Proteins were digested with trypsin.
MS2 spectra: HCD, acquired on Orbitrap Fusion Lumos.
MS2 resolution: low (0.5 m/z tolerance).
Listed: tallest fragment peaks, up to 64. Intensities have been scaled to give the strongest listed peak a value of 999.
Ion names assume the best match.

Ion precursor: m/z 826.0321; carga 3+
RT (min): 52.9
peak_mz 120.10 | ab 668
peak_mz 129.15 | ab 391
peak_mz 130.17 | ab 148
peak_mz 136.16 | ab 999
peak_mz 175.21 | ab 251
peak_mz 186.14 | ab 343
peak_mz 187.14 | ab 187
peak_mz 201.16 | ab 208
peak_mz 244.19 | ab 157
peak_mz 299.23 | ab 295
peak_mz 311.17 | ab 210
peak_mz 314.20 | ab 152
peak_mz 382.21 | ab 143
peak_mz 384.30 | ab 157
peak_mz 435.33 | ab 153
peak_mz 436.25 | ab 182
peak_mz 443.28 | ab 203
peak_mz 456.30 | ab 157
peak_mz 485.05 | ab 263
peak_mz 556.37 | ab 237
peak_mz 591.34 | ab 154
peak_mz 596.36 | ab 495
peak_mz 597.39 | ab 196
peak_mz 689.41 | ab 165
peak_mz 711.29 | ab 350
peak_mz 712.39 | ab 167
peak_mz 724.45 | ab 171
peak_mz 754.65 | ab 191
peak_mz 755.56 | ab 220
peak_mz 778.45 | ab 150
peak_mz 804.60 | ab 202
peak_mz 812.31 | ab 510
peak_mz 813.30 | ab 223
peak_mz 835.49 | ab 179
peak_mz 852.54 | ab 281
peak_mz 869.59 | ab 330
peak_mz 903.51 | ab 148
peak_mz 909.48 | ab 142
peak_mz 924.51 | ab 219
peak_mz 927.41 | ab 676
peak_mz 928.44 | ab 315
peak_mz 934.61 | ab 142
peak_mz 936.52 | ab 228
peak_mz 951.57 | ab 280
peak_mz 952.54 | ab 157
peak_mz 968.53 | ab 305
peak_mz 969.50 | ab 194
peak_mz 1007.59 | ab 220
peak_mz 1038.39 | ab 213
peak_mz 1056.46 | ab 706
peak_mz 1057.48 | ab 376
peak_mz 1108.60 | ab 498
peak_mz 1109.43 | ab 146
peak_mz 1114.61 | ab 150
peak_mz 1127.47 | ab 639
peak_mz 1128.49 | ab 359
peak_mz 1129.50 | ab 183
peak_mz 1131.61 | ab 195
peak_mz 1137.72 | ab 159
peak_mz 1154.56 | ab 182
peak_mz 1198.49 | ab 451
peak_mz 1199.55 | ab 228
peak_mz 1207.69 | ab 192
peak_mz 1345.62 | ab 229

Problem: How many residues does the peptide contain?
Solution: Peptide length = 21 residues.

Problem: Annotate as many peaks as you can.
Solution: 175.21 y1 +R | 436.25 y3 +C[+57.0215]T | 596.36 y4 +C[+57.0215] | 711.29 y5 +D | 812.31 y6 +T | 927.41 y7 +D | 1056.46 y8 +E | 1127.47 y9 +A | 1198.49 y10 +A | 1345.62 y11 +F | 804.60 y13++ +VY | 443.28 b4 | 556.37 b5 +L | 869.59 b8 +GQQ | 435.33 b8++ | 968.53 b9 +V | 909.48 y7-H2O | 1038.39 y8-H2O | 311.17 b3-H2O | 724.45 b7-NH3 | 852.54 b8-NH3 | 951.57 b9-NH3 | 1114.61 b10-NH3 | 1131.61 b10 or y19++ | 120.10 imm F | 136.16 imm Y | 597.39 y4 13C | 712.39 y5 13C | 813.30 y6 13C | 928.44 y7 13C | 952.54 b9-NH3 13C | 969.50 b9 13C | 1057.48 y8 13C | 1128.49 y9 13C | 1199.55 y10 13C

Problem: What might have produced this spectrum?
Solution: ITNNLGQQVYFAAEDTDC[+57.0215]C[+57.0215]TR (very strong, 99%)

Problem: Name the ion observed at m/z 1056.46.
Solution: At m/z 1056.46: y8, corresponding to the last 8 residues (EDTDCCTR), charge 1+.